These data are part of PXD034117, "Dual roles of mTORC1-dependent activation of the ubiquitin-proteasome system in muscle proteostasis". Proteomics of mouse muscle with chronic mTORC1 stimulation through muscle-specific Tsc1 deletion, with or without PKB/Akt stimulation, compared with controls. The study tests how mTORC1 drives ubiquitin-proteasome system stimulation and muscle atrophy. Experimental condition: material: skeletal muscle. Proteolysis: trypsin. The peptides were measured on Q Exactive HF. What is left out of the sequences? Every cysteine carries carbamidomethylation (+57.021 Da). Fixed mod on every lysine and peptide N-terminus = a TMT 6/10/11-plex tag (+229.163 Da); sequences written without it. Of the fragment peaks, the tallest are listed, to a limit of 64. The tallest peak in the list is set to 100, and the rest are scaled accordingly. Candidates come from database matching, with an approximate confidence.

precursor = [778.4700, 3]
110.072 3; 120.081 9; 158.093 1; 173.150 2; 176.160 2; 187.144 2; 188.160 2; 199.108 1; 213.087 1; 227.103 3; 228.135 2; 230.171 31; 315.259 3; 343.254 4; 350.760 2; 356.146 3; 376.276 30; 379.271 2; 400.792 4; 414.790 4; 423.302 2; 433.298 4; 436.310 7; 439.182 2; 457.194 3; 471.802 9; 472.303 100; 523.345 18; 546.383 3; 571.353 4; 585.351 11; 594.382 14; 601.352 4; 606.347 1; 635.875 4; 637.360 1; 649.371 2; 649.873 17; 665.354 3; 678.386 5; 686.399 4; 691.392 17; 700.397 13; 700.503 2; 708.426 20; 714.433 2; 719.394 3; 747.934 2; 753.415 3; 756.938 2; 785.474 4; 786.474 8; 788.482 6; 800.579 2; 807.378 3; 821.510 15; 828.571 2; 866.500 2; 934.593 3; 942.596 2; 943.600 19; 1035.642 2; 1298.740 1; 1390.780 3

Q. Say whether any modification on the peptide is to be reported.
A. No, none to report.

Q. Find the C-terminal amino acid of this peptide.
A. The residue is lysine (K).

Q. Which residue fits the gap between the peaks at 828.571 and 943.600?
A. The gap comes to 115.029. The residue that fits is aspartate (D), residue mass 115.027.

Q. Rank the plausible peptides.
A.
* LKGADPEETILNAFK - 0.90

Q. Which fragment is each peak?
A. y1 +K 376.276, y2 +F 523.345, y3 +A 594.382, y4 +N 708.426, y5 +L 821.510, y6 +I 934.593, y7 +T 1035.642, y10 +PEE 1390.780, b1 +L 343.254, b2 2+ +K 350.760, b3 2+ +G 379.271, b4 +A 828.571, b4 2+ 414.790, b5 +D 943.600, b5 2+ 472.303, b7 2+ +PE 585.351, b8 +E 1298.740, b8 2+ 649.873, b9 2+ +T 700.397, b10 2+ +I 756.938, y4-NH3 691.392, b10-H2O 2+ 747.934, a1 315.259, a4 800.579, PE-CO internal 199.108, DP internal 213.087, PE internal 227.103, LN internal 228.135, PEE internal 356.146, PEET internal 457.194, KGAD internal 601.352, immonium F 120.081, intact tag 230.171

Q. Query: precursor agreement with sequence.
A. With a calculated m/z of 778.4610, the error comes to +11.6 ppm.

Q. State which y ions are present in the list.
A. y1, y2, y3, y4, y5, y6, y7 and y10.

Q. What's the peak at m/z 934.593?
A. The peak at m/z 934.593 is assigned to y6, which represents the last 6 residues (ILNAFK), charge 1+.

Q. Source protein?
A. Myosin regulatory light chain 2, ventricular/cardiac muscle isoform (Myl2, P51667), residues 90 to 104.